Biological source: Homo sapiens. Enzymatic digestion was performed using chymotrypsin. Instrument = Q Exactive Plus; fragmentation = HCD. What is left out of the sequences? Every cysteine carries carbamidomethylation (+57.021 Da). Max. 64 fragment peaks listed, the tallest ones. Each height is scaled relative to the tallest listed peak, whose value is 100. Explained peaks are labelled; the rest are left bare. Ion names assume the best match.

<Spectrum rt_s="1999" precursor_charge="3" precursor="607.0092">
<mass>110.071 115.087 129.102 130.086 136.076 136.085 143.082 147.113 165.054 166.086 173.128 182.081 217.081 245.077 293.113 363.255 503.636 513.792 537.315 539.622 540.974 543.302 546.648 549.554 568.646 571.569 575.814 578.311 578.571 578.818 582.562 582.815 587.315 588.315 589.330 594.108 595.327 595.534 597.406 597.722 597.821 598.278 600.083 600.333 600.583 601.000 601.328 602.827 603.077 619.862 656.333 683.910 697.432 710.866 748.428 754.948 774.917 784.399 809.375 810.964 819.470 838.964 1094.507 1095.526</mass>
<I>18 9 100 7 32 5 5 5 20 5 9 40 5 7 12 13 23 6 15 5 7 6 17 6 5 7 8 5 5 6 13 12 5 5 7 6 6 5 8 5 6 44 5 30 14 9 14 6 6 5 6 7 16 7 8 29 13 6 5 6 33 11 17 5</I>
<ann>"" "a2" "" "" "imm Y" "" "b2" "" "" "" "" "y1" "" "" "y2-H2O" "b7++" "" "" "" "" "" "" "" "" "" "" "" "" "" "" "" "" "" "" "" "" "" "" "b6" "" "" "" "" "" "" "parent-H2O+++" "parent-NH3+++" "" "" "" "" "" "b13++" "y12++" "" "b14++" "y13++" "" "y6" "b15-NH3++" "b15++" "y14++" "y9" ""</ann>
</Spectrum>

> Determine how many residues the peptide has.
Peptide length = 16 residues.

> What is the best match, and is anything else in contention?
AAKKVVKGLDRVQDEY, 0.99

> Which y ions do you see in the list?
y1, y6, y9, y12, y13 and y14.

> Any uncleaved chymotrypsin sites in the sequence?
Missed cleavages: 1; C-terminal to L9.

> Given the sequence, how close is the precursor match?
Error in ppm: +3.2 (calculated m/z 607.0073).